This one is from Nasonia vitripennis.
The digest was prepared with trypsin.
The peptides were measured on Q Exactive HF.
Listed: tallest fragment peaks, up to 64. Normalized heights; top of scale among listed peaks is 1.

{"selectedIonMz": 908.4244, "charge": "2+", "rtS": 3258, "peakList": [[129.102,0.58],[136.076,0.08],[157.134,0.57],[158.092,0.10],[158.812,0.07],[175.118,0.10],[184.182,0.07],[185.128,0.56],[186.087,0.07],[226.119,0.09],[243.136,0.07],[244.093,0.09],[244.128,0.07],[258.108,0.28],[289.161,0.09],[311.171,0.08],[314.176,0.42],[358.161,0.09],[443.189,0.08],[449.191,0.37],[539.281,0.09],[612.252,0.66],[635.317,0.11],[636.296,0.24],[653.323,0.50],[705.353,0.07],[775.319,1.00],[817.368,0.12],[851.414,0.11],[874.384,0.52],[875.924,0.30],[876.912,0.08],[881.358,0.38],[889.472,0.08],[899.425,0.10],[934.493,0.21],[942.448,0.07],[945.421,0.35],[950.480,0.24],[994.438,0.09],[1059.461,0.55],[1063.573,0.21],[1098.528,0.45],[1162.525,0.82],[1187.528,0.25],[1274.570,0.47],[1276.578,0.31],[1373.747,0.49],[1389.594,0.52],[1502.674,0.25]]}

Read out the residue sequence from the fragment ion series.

The precursor at m/z 908.4244, charge 2+, has a neutral mass of 1814.834 Da.

y series, C-terminal end first, starting from the mass of water plus a proton (19.018):
y1 175.118: +156.100 = R
y2 289.161: +114.043 = N
y3 449.191: +160.030 = C(+57.02)
y4 612.252: +163.061 = Y
y5 775.319: +163.067 = Y
y6 874.384: +99.065 = V
y7 945.421: +71.037 = A
y8 1059.461: +114.040 = N
y9 1187.528: +128.067 = Q
y10 1274.570: +87.042 = S
y11 1389.594: +115.024 = D
y12 1502.674: +113.080 = L/I
The gap from the last y ion to the whole peptide (MH+) is 313.17, which corresponds to residues not identified by this step

Starting from a proton (1.007), the b series reads from the N-terminus:
b2 185.128: +184.121 = possibly A + L/I (order not shown)
b3 314.176: +129.048 = E
b ion 942.448: +628.272 = residues not identified by this step

These steps get as far as (184.121 Da)ELDSQNAVYYC(cam)NR, leaving the gaps open. Mass does not tell L from I, so L stands for either.

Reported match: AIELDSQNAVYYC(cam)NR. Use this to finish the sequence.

184.121 = AI (calculated 184.121)
Calculated mass 1814.826 Da; observed 1814.834 Da.

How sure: firm
Peak identities: 136.08 -> immonium Y, 157.13 -> a2, 158.09 -> y1-NH3, 175.12 -> y1, 185.13 -> b2, 186.09 -> int NA, 289.16 -> y2, 314.18 -> b3, 358.16 -> int ELD, 449.19 -> y3, 612.25 -> y4, 775.32 -> y5, 874.38 -> y6, 899.43 -> precursor-H2O²⁺, 942.45 -> b9, 945.42 -> y7, 1059.46 -> y8, 1187.53 -> y9, 1274.57 -> y10, 1389.59 -> y11, 1502.67 -> y12